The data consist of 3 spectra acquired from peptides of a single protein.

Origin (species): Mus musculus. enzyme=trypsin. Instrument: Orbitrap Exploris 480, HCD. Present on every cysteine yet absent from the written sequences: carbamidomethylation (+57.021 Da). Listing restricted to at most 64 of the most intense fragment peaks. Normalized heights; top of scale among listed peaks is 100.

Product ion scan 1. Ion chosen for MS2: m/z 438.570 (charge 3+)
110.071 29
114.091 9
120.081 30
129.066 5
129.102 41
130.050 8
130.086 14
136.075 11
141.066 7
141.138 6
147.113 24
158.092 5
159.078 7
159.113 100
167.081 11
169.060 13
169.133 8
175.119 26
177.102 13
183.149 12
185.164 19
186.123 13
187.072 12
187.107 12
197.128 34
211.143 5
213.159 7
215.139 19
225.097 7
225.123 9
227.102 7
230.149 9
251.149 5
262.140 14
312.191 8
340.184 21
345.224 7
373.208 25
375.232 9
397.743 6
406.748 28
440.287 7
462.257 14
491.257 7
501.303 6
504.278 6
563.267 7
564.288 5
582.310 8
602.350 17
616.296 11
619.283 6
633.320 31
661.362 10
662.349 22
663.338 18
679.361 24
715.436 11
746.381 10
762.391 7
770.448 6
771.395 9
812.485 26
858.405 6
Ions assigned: a2 (159.11), y1-H2O (129.10), y7++ (406.75), y7 (812.49), y3 (373.21), y1 (147.11), int. EPL (340.18), y5 (602.35), y1-NH3 (130.09), b2 (187.11), y6 (715.44), int. PLT (312.19), int. PLTK (440.29), y4 (501.30), y7-H2O++ (397.74)
Assignment: SVEGEPLTKPEK (confident, 99%)

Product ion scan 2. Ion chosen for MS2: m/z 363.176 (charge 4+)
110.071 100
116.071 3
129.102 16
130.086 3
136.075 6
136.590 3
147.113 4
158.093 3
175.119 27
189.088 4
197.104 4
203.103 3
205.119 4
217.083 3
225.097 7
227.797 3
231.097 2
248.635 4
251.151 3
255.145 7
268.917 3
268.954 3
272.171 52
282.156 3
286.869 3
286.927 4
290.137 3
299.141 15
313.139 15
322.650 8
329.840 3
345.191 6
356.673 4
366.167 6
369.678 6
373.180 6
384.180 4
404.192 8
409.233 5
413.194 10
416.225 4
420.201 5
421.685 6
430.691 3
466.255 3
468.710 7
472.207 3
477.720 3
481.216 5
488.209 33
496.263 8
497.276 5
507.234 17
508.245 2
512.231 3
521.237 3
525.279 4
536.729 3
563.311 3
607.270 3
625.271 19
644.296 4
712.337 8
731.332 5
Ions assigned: Imm-H (110.07), y2 (272.17), b4 (488.21), y1 (175.12), b5 (625.27), b5++ (313.14), b7++ (413.19), b7-H2O++ (404.19), y6 (712.34), y4 (496.26), b8-H2O++ (468.71), y2-NH3 (255.15), int. SH (225.10), b6++ (369.68), a3 (345.19), b3 (373.18), y3 (409.23), int. SE-CO (189.09), y3++ (205.12), y6++ (356.67), y4++ (248.64), int. SH-CO (197.10), int. SE (217.08), b9++ (521.24), y1-NH3 (158.09), y2++ (136.59), b9-H2O++ (512.23), b8++ (477.72), int. HL (251.15)
Assignment: RSEDHLSESHPR (confident, 99%)

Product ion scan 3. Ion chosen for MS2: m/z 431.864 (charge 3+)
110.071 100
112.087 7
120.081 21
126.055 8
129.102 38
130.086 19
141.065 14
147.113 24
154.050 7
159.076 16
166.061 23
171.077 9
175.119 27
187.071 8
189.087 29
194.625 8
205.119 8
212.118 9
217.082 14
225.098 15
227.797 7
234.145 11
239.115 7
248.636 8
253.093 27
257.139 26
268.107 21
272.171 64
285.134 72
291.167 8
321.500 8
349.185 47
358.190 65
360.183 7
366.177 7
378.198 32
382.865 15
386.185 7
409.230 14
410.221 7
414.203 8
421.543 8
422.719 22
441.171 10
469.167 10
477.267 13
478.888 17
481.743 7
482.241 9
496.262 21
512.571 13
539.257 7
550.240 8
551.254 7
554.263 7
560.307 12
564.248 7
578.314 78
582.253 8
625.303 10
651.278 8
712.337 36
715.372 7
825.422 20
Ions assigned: Imm-H (110.07), y2 (272.17), y6 (712.34), a2 (189.09), y1 (175.12), y4 (496.26), y7 (825.42), b2 (217.08), y3 (409.23), y5 (625.30), b4 (469.17), a4 (441.17), b5 (582.25), y4++ (248.64), y8+++ (321.50), y3++ (205.12), b6-H2O (651.28), y8++ (481.74), int. DHL (366.18), y9++ (539.26), Imm-R-NH3 (112.09)
Assignment: SEDHLSESHPR (confident, 99%)
Further peaks fit a co-eluting peptide: FHTVSGSK [z=2] - y1 (147.11), y2 (234.15), b2 (285.13), y3 (291.17), y4 (378.20), b3 (386.19), y5 (477.27), y6 (578.31), y7 (715.37)

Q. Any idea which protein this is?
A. Zinc finger transcription factor Trps1 (Trps1, Q925H1).

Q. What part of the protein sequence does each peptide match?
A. SVEGEPLTKPEK (489-500), RSEDHLSESHPR (983-994), SEDHLSESHPR (984-994).

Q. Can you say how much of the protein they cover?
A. 24/1281 residues (2%).